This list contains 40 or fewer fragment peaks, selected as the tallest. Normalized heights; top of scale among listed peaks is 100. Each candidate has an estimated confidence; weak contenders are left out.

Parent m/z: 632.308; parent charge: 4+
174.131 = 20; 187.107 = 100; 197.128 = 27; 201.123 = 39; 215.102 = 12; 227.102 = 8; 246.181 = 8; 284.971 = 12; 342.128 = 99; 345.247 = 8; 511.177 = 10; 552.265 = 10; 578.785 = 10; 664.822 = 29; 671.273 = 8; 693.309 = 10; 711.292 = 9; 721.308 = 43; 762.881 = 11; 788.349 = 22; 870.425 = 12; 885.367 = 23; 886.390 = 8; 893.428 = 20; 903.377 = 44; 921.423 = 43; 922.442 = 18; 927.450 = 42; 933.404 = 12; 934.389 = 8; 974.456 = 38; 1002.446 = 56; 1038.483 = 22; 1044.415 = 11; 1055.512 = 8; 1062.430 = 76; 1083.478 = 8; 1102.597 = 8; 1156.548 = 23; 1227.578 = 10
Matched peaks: 187.11 a2, 197.13 int(VP), 201.12 int(VT), 215.10 b2, 246.18 y2, 345.25 y3, 578.79 y11 2+, 664.82 y13 2+, 762.88 y15 2+, 870.43 y8, 885.37 b8-H2O, 903.38 b8, 927.45 y9, 974.46 a9, 1002.45 b9, 1038.48 y10-NH3, 1055.51 y10, 1156.55 y11, 1227.58 y12
First choice: DVDDNRTSVPVTATQGSGHEDVVK
Est. probability: 0.90
Formula: C103H168N32O42
Matched intensity: 53%
Backbone bonds with an ion: 11 of 23
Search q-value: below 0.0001
Protein match: Uncharacterized protein YHR097C (YHR097C, P38809)
Location: 322-345
Species: Saccharomyces cerevisiae

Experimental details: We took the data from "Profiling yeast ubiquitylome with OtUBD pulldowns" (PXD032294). The analysed material came from Saccharomyces cerevisiae. The sample: material: whole cell lysate, affinity pulldown eluate; medium: YPD; time: mid-exponential phase. The protease here was trypsin. Spectra were acquired on Q Exactive.